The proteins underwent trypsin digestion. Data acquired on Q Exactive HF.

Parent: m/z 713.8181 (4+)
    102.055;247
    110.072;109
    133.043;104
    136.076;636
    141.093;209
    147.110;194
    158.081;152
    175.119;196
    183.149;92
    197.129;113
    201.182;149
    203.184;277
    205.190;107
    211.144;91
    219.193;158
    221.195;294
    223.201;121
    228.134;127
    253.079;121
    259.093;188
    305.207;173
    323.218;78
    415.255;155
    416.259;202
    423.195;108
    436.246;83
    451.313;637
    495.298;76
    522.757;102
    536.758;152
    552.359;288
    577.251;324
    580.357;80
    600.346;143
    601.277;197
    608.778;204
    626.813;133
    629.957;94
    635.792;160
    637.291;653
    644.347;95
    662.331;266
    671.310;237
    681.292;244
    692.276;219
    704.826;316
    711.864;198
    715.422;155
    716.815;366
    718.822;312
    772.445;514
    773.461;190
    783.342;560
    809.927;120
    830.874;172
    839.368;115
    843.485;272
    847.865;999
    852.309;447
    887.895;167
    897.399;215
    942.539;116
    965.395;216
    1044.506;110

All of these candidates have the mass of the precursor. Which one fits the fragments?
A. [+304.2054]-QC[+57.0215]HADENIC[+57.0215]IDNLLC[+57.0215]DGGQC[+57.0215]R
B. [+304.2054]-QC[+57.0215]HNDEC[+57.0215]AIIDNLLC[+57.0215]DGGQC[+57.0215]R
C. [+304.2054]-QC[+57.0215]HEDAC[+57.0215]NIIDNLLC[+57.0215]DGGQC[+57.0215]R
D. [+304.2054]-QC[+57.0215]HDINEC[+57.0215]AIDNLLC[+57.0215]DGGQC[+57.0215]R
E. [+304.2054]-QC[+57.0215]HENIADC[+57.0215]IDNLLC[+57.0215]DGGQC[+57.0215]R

D, that is, [+304.2054]-QC[+57.0215]HDINEC[+57.0215]AIDNLLC[+57.0215]DGGQC[+57.0215]R.

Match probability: 0.99
Peak identities:
102.055  Imm-E
110.072  Imm-H
133.043  Imm-C(cam)
175.119  y1
423.195  b4++
536.758  b6++
577.251  y5
601.277  b7++
681.292  b8++
692.276  y6
716.815  b9++
830.874  b11++
852.309  y7
887.895  b12++
965.395  y8